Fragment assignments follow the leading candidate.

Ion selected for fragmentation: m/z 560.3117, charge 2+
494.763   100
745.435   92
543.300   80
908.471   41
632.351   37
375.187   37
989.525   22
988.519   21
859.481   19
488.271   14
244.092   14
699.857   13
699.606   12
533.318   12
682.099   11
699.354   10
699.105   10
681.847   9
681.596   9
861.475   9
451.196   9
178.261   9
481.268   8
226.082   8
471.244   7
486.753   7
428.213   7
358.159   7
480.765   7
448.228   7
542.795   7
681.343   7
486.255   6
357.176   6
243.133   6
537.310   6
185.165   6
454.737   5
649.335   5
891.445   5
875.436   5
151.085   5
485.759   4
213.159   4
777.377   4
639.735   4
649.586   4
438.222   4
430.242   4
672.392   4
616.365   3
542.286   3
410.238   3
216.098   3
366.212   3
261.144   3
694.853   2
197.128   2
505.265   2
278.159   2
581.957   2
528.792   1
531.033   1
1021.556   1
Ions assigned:
216.098	internal NE-CO
226.082	internal NE-H2O
243.133	y2-H2O
244.092	internal NE
261.144	y2
357.176	y3-H2O
358.159	y3-NH3
375.187	y3
428.213	internal AINE
430.242	b7++
448.228	b3
471.244	y4-NH3
485.759	b8-H2O++
486.255	b8-NH3++
486.753	b8-NH3++ iso1
488.271	y4
494.763	b8++
542.286	y5-NH3
543.300	b4-H2O
632.351	b5
672.392	y6
745.435	b6
859.481	b7
988.519	b8
989.525	b8 iso1
Assignment: RQYLAINEI
P(correct): 99%
PTMs: none
Precursor error: +0.4 ppm
Explained intensity: 67%
Source protein: Inositol 1,4,5-trisphosphate-gated calcium channel ITPR1 (ITPR1, Q14643)
Location: 748-756
Species: Homo sapiens
Measured neutral mass: 1118.609 Da

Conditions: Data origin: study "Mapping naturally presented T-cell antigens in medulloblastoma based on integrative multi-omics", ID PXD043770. The sample analysed here came from Homo sapiens. Recorded for this sample: material: brain tumor tissue; clinical group: medulloblastoma; extract: HLA class I immunoprecipitation (W6/32). No enzymatic digestion preceded the measurement of these peptides. Instrument: Orbitrap Fusion Lumos; fragmentation: CID.